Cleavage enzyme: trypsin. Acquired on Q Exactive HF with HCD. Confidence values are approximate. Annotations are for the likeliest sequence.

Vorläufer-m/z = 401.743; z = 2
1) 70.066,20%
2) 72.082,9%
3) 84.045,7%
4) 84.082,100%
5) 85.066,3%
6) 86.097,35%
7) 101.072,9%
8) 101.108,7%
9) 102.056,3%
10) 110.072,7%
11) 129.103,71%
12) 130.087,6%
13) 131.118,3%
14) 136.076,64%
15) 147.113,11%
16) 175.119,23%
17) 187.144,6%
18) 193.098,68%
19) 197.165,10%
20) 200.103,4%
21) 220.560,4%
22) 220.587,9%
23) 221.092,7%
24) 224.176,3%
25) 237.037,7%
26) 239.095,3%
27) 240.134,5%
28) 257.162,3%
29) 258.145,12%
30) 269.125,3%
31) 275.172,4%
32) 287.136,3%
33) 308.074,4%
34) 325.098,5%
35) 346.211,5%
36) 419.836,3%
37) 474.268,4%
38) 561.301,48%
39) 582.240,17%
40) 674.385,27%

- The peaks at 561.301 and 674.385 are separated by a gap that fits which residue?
  The match is leucine or isoleucine (L/I): gap 113.084, residue mass 113.084.

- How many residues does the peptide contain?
  It contains 7 residues.

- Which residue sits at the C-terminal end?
  Arginine, i.e. R.

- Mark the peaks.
  175.119 = y1; 474.268 = y4; 561.301 = y5; 674.385 = y6; 287.136 = y2-NH3; 224.176 = b2-H2O; 101.108 = a1; 240.134 = int(LSG-H2O); 258.145 = int(LSG); 84.045 = imm. E-H2O; 84.082 = imm. K-NH3; 86.097 = imm. L/I; 102.056 = imm. E

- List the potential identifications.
  KLSGLER
Estimated probability: 85%

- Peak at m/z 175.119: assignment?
  The peak at m/z 175.119 belongs to y1, i.e. the last residue (R), charge 1+.

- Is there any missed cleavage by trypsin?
  1, C-terminal to K1.